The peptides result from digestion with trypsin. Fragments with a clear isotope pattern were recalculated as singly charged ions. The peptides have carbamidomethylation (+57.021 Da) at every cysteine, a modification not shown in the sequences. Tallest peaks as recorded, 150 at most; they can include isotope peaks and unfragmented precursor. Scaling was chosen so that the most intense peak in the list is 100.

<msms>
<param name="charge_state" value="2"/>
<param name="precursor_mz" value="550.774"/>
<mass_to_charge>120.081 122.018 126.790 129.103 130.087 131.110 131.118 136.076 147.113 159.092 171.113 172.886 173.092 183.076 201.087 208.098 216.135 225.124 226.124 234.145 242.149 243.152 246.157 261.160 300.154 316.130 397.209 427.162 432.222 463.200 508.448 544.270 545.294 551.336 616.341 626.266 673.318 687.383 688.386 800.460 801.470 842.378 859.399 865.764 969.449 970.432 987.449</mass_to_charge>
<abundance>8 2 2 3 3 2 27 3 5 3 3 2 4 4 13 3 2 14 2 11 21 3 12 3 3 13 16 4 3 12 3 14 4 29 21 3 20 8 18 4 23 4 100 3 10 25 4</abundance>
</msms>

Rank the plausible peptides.
LQWEFYSK
Confidence: 99%

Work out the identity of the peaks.
120.081 imm. F
129.103 y1-H2O
130.087 y1-NH3
136.076 imm. Y
147.113 y1
159.092 imm. W
216.135 y2-H2O
225.124 b2-NH3
234.145 y2
242.149 b2
243.152 b2 13C
316.130 int(WE)
397.209 y3
463.200 int(WEF)
544.270 y4
673.318 y5
842.378 y6-NH3
859.399 y6
969.449 y7-H2O
970.432 y7-NH3
987.449 y7

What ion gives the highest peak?
Assignment for m/z 859.399: y6, i.e. the last 6 residues (WEFYSK), charge 1+.

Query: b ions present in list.
b2.